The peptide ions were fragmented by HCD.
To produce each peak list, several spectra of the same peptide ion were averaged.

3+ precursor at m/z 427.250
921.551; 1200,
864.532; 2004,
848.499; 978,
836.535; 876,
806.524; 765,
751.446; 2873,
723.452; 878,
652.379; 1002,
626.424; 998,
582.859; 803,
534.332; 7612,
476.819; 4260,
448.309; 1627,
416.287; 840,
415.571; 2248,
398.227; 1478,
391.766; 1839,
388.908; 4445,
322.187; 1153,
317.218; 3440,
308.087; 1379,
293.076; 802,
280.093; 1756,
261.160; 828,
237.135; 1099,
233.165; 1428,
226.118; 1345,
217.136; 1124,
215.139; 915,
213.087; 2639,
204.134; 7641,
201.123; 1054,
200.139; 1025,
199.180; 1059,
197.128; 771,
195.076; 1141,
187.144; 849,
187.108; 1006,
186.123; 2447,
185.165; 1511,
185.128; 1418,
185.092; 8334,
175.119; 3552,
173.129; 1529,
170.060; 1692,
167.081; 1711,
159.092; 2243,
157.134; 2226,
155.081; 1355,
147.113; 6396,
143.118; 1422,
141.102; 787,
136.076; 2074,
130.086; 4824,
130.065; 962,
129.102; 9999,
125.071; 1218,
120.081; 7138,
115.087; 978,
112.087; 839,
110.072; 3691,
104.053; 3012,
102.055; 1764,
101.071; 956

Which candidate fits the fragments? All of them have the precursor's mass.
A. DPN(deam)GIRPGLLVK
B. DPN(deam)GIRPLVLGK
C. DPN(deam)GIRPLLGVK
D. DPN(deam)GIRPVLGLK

DPN(deam)GIRPLVLGK (B).

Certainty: near certain
Peak assignments:
mz,ion
147.113,y1
204.134,y2
317.218,y3
416.287,y4
626.424,y6
391.766,y7++
448.309,y8++
476.819,y9++
534.332,y10++
582.859,y11++
388.908,y11+++
213.087,b2
129.102,y1-H2O
130.086,y1-NH3
186.123,y2-H2O
187.108,y2-NH3
195.076,b2-H2O
185.092,a2
112.087,R-NH3 immonium